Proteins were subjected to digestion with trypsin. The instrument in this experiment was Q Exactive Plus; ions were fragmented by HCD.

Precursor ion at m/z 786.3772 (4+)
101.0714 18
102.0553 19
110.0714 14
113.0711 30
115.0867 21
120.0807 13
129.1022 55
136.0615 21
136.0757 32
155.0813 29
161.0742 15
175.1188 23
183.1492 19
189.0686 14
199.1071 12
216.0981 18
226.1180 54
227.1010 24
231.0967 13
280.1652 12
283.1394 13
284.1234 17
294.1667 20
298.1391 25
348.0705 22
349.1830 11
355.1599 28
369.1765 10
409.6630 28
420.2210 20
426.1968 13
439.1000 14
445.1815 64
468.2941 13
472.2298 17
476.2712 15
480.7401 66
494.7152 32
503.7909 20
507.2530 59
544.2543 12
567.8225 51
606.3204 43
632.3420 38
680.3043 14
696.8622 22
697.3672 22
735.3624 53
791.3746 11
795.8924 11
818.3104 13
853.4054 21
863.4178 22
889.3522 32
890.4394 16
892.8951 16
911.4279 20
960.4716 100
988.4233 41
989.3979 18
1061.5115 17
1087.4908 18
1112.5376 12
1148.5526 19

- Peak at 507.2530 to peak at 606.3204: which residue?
  Gap 99.0674: valine (V), residue mass 99.0684.

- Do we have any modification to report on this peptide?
  Yes, phosphorylation on T3.

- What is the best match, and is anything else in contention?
  RHT[Phospho]VEDAVVSQGPEAAGPLSTPQEVSASRS (confidence 0.99)

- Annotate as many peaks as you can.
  {"101.07": "imm(Q)", "102.06": "imm(E)", "110.07": "imm(H)", "155.08": "int GP", "199.11": "int TP", "216.10": "int SQ", "226.12": "int PQ", "227.10": "int PE", "283.14": "int QGP", "284.12": "int GPE", "294.17": "b(2)", "298.14": "int PEA", "349.18": "y(3)", "355.16": "int PQE", "369.18": "int PEAA", "409.66": "b(6)++", "420.22": "y(4)", "426.20": "int PEAAG", "445.18": "b(7)++", "472.23": "y(9)-NH3++", "476.27": "b(4)-H3PO4", "480.74": "y(9)++", "494.72": "b(8)++", "507.25": "y(5)", "544.25": "b(9)++", "606.32": "y(6)", "680.30": "b(12)++", "735.36": "y(7)", "791.37": "b(7)-H3PO4", "818.31": "b(6)", "863.42": "y(8)", "889.35": "b(7)", "890.44": "b(8)-H3PO4", "892.90": "b(17)++", "960.47": "y(9)", "988.42": "b(8)", "1061.51": "y(10)", "1087.49": "b(9)", "1148.55": "y(11)"}

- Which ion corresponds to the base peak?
  Ion: y(9). m/z: 960.4716. Corresponds to the last 9 residues (PQEVSASRS), charge 1+.